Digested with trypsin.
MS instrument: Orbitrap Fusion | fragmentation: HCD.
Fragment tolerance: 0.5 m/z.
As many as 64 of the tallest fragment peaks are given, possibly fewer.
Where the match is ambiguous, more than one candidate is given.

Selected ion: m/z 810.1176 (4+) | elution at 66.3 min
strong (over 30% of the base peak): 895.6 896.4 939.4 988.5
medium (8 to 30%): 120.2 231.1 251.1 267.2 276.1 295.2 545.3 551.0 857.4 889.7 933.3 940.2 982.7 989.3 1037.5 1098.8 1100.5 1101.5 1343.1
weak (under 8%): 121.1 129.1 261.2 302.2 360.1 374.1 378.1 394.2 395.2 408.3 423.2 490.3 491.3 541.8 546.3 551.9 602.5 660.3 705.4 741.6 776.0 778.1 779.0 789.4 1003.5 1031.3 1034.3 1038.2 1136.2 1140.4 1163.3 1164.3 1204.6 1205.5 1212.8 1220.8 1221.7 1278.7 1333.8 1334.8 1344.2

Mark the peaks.
261.2 -> y2 +NK, 408.3 -> y3 +F, 545.3 -> y4 +H, 660.3 -> y5 +D, 789.4 -> y6 +E, 1003.5 -> y8 +TL, 1100.5 -> y9 +P, 551.0 -> y9(2+), 1098.8 -> y18(2+), 1163.3 -> y19(2+) +E, 1220.8 -> y20(2+) +D, 857.4 -> y21(3+) +E, 895.6 -> y22(3+) +D, 939.4 -> y23(3+) +M, 988.5 -> y24(3+) +F, 1037.5 -> y25(3+) +F, 276.1 -> b3 +GAF, 423.2 -> b4 +F, 933.3 -> y23-H2O(3+), 889.7 -> y22-H2O(3+) or y22-NH3(3+), 120.2 -> imm. F, 546.3 -> y4 isotope, 1101.5 -> y9 isotope

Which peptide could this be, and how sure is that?
GAFFMDEDEEVYKRDFSAPTLEDHFNK (confident, 99%)

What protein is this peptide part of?
Microfibrillar-associated protein 1A (Mfap1a, C0HKD8), residues 345 to 371.